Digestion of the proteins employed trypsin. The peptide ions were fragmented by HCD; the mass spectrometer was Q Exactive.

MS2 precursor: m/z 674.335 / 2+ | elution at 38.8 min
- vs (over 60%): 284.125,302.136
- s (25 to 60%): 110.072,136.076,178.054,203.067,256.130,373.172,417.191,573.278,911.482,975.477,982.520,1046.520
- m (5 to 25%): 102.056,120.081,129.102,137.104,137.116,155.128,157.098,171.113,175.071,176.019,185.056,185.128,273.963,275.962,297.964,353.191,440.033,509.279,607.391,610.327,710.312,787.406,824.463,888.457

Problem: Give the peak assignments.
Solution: 129.102 (int(GV-CO)), 137.116 (y1-H2O+), 155.128 (y1+), 157.098 (int(GV)), 171.113 (int(VA)), 175.071 (a2+), 185.056 (b2-H2O+), 203.067 (b2+), 284.125 (b3-H2O+), 302.136 (b3+), 353.191 (y3-CH4SO+), 373.172 (b4+), 417.191 (y3+), 509.279 (y5-CH4SO+), 573.278 (y5+), 610.327 (y6-CH4SO+), 787.406 (y7+), 824.463 (y8-CH4SO+), 888.457 (y8+), 975.477 (y9+), 1046.520 (y10+)

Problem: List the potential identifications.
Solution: DSVASTITGVM(ox)DK(+8)
Conf.: 0.99

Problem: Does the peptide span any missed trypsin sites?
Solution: None were missed.

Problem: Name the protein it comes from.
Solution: Perilipin-2 (PLIN2, Q99541, Homo sapiens), residues 128 to 140.